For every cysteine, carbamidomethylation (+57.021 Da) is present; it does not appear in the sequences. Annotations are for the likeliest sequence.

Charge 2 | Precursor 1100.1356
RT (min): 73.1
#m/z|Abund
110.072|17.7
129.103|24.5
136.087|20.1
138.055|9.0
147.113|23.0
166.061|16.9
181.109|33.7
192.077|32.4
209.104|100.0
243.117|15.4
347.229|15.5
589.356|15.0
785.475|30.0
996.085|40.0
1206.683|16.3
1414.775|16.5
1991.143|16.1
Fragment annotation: 147.113 y1, 347.229 y3, 589.356 y5, 785.475 y7, 1991.143 y18, 996.085 y18++, 209.104 b2, 1414.775 b13, 129.103 y1-H2O, 181.109 a2, 110.072 immonium H
Candidates: {"AHPALEDLRQGLLPVLESLK": 0.90}
Modified residues: none | Chemical formula: C99H167N27O29 | Monoisotopic mass: 2198.2423 Da | Error: +6.5 ppm | Bonds covered: 5 of 19 | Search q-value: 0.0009 | Source protein: Apolipoprotein A-I (APOA1, A0A9L0RR06) | Residues: 215-234 | Protein's organism: Equus caballus | Measured neutral mass: 2198.257 Da | Order not fixed by the main ion series: A1-H2, P3-L13, P14-V15, L16-E17, S18-L19

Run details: This sample is of Equus caballus origin. Sample conditions: material: synovial fluid; extract: ProteoMiner depleted. Enzymatic digestion was performed using trypsin. Instrument | Q Exactive.